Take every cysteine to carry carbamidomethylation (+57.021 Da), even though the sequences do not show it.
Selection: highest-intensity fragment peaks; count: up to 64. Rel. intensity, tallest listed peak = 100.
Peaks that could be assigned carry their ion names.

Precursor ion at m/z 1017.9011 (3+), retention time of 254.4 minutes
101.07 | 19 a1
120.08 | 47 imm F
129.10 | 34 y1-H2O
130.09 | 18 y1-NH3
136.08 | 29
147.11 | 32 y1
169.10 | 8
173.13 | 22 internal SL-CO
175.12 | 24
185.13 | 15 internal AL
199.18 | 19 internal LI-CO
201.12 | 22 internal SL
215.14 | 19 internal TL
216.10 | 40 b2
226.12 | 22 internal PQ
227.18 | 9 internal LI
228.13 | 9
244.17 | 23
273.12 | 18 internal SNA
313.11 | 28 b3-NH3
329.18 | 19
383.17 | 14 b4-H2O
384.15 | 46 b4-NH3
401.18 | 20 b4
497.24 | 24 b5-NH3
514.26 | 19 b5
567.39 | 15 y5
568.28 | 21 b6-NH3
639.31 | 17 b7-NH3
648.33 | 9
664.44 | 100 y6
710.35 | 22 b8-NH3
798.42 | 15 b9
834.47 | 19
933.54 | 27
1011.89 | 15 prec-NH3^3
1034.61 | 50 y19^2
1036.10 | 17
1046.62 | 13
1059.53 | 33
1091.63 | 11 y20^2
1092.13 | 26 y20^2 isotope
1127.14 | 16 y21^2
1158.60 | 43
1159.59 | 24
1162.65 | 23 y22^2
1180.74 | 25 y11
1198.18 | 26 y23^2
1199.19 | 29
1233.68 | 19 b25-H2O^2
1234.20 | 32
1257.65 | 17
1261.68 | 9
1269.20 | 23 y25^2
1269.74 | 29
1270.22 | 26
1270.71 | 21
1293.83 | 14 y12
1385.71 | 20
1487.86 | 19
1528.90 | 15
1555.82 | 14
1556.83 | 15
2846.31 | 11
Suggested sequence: QSNALAAAAANPQTLTSFITSLSKPPPLIK selected as M+1
How sure: fairly confident, 90%
Cleavages seen: 13 of 29 | Protein's organism: Homo sapiens | Precursor neutral mass: 3050.681 Da (M+1 peak) | Stretches of unproven order: Q1-S2, N3-A4, P12-F18, T20-K24, P26-I29

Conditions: The sample originates from Homo sapiens. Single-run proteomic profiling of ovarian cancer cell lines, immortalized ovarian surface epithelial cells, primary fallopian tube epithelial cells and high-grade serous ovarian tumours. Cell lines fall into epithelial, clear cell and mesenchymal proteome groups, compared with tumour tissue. Sample details: material: cell line; strain: A2780CP70. The peptides come from proteins digested with trypsin. Fragment ions were generated by HCD.